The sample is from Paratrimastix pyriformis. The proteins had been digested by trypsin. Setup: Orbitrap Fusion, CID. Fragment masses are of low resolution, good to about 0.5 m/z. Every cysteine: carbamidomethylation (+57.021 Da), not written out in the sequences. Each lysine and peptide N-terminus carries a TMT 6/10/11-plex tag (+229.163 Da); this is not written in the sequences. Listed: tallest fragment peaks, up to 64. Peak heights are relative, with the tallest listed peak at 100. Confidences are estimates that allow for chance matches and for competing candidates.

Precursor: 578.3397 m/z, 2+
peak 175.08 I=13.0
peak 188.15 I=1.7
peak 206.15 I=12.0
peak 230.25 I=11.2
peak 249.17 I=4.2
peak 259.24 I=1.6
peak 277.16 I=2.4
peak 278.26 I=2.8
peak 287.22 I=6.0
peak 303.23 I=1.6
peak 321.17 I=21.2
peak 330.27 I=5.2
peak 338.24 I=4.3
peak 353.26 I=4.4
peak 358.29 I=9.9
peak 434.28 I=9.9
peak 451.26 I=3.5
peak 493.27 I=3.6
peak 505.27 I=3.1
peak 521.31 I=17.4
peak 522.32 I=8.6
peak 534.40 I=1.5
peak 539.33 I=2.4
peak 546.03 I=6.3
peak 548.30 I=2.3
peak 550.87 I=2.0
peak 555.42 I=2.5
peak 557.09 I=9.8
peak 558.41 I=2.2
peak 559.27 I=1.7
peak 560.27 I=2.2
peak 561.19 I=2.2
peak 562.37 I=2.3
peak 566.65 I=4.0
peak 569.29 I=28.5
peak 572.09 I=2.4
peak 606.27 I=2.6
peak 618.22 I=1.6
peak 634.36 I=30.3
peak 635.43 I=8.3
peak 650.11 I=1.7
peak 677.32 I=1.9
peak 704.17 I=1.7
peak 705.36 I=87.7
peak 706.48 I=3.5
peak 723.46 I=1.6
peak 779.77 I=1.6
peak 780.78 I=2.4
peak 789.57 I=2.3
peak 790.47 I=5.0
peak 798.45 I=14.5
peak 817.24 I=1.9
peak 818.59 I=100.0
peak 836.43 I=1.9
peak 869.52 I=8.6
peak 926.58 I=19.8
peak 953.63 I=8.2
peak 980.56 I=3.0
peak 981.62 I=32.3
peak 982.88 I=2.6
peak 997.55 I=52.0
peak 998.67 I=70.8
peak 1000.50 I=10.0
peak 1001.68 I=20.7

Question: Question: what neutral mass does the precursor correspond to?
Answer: 1154.665 Da, the result of (m/z minus 1.00728) times 2.

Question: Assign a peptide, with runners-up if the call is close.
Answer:
1. GAYLALYR (confident, 99%)

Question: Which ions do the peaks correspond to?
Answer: y1 (175.08) | a1 (259.24) | b1 (287.22) | y2-NH3 (321.17) | a2 (330.27) | y2 (338.24) | b2 (358.29) | y3-NH3 (434.28) | y3 (451.26) | a3 (493.27) | y4-NH3 (505.27) | b3 (521.31) | y4 (522.32) | parent-H2O++ (569.29) | b4 (634.36) | y5 (635.43) | b5 (705.36) | b5 M+1 (706.48) | y6 (798.45) | b6 (818.59) | y7 (869.52) | a7 (953.63) | b7 (981.62)

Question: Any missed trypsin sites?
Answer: Missed cleavages: none.